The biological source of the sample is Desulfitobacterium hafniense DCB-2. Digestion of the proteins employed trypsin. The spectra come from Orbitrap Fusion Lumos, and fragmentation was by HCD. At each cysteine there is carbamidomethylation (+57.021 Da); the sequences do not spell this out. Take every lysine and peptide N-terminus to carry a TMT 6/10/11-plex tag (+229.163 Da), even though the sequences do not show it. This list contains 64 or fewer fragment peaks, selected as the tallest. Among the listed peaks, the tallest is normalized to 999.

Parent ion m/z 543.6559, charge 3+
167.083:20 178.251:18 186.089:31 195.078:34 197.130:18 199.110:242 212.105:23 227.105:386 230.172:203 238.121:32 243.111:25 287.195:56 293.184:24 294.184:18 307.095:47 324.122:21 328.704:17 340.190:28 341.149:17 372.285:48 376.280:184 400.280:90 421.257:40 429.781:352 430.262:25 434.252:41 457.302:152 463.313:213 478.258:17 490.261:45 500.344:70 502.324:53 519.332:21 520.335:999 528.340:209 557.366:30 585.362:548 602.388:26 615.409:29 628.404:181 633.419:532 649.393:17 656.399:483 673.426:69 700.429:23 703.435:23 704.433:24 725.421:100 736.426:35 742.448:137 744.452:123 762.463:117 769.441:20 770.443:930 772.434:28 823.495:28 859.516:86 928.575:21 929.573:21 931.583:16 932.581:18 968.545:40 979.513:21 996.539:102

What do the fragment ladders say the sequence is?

Precursor at m/z 543.6559 and 3+, hence neutral mass 1627.946 Da.

y series read C-terminus first; origin at water plus a proton (19.018):
y1 376.280: +357.262 = K(+229.16)
y2 463.313: +87.033 = S
y3 520.335: +57.022 = G
y4 633.419: +113.084 = L/I
y5 762.463: +129.044 = E
y6 859.516: +97.053 = P
How far from the last y ion to MH+? 769.44 = residues not identified by this step

b ladder from the N-terminus, baseline proton = 1.007:
b1 287.195: +286.188 = G with the terminal +229.16
b2 400.280: +113.085 = L/I
b3 457.302: +57.022 = G
b4 528.340: +71.038 = A
b5 585.362: +57.022 = G
b6 656.399: +71.037 = A
b7 770.443: +114.044 = N
b9 996.539: +226.096 = a gap that fits E + P (order open)

The assignment is GLGAGANPEIGSK, and calculation gives its mass as 1627.930 Da. Note that the steps do not separate L from I.

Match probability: 99%
Explained peaks:
376.280 y1
463.313 y2
520.335 y3
633.419 y4
762.463 y5
859.516 y6
430.262 y6^2+
287.195 b1
400.280 b2
457.302 b3
528.340 b4
585.362 b5
656.399 b6
770.443 b7
996.539 b9
502.324 y3-H2O
615.409 y4-H2O
744.452 y5-H2O
421.257 y6-H2O^2+
979.513 b9-NH3
372.285 a2
500.344 a4
557.366 a5
628.404 a6
742.448 a7
968.545 a9
186.089 internal-AN
199.110 internal-PE-CO
212.105 internal-NP
227.105 internal-PE
243.111 internal-GAN
340.190 internal-PEI
341.149 internal-NPE
230.172 tag ion